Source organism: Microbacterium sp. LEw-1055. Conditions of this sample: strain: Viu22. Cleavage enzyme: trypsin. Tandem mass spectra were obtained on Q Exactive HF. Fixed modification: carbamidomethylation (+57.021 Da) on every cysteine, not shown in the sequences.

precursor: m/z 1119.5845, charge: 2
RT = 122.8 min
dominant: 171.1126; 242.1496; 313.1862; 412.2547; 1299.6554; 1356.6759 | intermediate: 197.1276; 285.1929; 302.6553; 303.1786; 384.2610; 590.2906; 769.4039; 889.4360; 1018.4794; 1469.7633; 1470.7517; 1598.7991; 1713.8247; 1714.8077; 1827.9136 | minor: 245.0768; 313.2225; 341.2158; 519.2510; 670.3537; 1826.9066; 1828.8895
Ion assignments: y2 +QR = 303.1786, y4 +SE = 519.2510, y5 +A = 590.2906, y8 +GLE = 889.4360, y9 +E = 1018.4794, y12 +PAI = 1299.6554, y13 +G = 1356.6759, y14 +L = 1469.7633, y15 +E = 1598.7991, y16 +D = 1713.8247, y17 +I = 1826.9066, b2 +AV = 171.1126, b3 +A = 242.1496, b4 +A = 313.1862, b5 +V = 412.2547, b8 +IDE = 769.4039, a4 = 285.1929, a5 = 384.2610, int(DE) = 245.0768, int(VAAV) = 341.2158, y17 isotope = 1827.9136
Plausible peptides:
1) AVAAVIDELGPAIEGLEASEQR [99%]
Calculated monoisotopic mass: 2237.1539 Da | Share of listed intensity explained: 87% | Cleavages seen: 14 of 21 | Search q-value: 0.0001 | Measured neutral mass: 2237.154 Da | Stretches of unproven order: A1-V2, P11-I13, G15-E17, S19-E20, Q21-R22